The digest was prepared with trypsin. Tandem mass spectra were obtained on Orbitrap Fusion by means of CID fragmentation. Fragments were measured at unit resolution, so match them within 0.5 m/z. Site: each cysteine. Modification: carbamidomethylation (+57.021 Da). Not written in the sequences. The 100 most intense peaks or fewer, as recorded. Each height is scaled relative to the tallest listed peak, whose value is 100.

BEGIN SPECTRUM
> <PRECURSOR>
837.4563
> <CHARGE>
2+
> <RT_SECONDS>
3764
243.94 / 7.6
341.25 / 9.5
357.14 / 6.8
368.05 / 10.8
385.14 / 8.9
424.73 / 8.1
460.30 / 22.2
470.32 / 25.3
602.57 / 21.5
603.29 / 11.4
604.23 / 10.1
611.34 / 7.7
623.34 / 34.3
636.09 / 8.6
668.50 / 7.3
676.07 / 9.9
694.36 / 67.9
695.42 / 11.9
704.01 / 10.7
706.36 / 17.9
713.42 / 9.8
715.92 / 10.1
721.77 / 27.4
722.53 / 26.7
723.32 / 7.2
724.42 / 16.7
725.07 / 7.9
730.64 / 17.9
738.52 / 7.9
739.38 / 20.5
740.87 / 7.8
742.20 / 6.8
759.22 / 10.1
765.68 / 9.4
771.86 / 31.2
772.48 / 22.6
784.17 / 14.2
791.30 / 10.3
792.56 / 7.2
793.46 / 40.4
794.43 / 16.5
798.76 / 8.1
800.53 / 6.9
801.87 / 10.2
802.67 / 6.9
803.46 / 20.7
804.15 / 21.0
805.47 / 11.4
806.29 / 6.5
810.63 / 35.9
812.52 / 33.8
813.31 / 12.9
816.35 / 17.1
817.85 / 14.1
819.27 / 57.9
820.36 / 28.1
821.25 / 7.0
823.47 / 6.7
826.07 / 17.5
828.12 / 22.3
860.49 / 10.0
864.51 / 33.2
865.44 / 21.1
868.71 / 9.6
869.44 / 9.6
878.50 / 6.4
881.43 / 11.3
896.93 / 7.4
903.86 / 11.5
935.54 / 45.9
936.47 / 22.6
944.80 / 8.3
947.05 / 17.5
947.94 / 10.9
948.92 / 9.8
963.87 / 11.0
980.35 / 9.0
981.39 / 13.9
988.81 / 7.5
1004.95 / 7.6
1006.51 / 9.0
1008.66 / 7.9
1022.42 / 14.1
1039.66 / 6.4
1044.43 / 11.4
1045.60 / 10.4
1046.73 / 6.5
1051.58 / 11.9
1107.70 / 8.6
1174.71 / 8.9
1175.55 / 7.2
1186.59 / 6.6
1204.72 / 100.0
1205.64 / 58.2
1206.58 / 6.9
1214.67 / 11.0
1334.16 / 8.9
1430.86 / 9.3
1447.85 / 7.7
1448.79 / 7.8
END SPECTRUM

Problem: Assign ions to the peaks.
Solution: 460.30 [y4]; 623.34 [y5]; 694.36 [y6]; 793.46 [y7]; 864.51 [y8]; 935.54 [y9]; 1006.51 [y10]; 1107.70 [y11]; 1204.72 [y12]; 1447.85 [y14]; 724.42 [y14++]; 341.25 [b3]; 470.32 [b4]; 668.50 [b6]; 739.38 [b7]; 810.63 [b8]; 881.43 [b9]; 1051.58 [b11]; 1214.67 [b12]; 792.56 [b8-H2O]; 695.42 [y6 isotope]; 794.43 [y7 isotope]; 865.44 [y8 isotope]; 936.47 [y9 isotope]; 1205.64 [y12 isotope]; 1448.79 [y14 isotope]

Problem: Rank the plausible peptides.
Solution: LLNEPTAAAVAYGLDR
Confidence: near certain, 99%
Could also be: n/a

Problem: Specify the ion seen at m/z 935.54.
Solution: The ion y9 accounts for m/z 935.54: the last 9 residues (AAVAYGLDR), charge 1+.

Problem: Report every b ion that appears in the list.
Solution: b3, b4, b6, b7, b8, b9, b11 and b12.